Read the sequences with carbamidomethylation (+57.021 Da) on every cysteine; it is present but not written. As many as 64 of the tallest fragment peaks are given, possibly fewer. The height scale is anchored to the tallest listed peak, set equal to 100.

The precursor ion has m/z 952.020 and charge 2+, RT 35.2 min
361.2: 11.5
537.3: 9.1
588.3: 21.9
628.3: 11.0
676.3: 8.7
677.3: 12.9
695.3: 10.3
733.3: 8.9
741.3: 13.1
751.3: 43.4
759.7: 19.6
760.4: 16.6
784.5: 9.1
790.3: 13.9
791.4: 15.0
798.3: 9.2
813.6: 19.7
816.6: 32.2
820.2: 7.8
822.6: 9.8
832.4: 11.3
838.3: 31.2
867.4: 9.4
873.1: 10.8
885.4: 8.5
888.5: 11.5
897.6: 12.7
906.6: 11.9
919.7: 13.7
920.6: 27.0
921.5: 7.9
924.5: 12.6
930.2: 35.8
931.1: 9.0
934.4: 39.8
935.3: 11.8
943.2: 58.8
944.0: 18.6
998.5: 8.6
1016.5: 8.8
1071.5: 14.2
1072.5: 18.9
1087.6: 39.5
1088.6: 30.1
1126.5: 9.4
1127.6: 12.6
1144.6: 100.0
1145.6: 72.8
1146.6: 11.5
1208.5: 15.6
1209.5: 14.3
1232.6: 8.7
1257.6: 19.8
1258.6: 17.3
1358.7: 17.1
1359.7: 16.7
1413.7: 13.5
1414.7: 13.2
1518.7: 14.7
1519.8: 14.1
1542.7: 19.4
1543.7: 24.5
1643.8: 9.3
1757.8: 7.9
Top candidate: TGIICTIGPASRSVETLK (high, 99%)
Modified residues: only the fixed ones | Chemical formula: C81H143N23O27S | Monoisotopic mass: 1902.0244 Da | Backbone bonds with an ion: 12 of 17 | Neutral mass: 1902.025 Da | Termini: one end was not made by the enzyme | Order not shown by the fragments: T1-G2, P9-S11, S13-V14, L17-K18
Interpreted peaks: y_3 = 361.2 | b_6-H2O = 628.3 | y_6 = 676.3 | b_7-H2O = 741.3 | y_14 2+ = 760.4 | b_8-H2O = 798.3 | y_15 2+ = 816.6 | y_7 = 832.4 | y_16 2+ = 873.1 | parent-H2O 2+ = 943.2 | b_11 = 1071.5 | y_10 = 1087.6 | y_10 isotope = 1088.6 | y_11-H2O = 1126.5 | y_11-NH3 = 1127.6 | y_11 = 1144.6 | y_11 isotope = 1145.6 | y_12 = 1257.6 | y_12 isotope = 1258.6 | y_13 = 1358.7 | y_13 isotope = 1359.7 | b_14 = 1413.7 | b_14 isotope = 1414.7 | y_14 = 1518.7 | y_14 isotope = 1519.8 | b_15 = 1542.7 | b_16 = 1643.8

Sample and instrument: Sample details: run type: standard; material: synthetic tryptic peptide pool. Fragmentation by CID; spectra measured on Orbitrap Fusion ETD. Fragments were measured at unit resolution, so match them within 0.5 m/z. Origin: chemical peptide synthesis.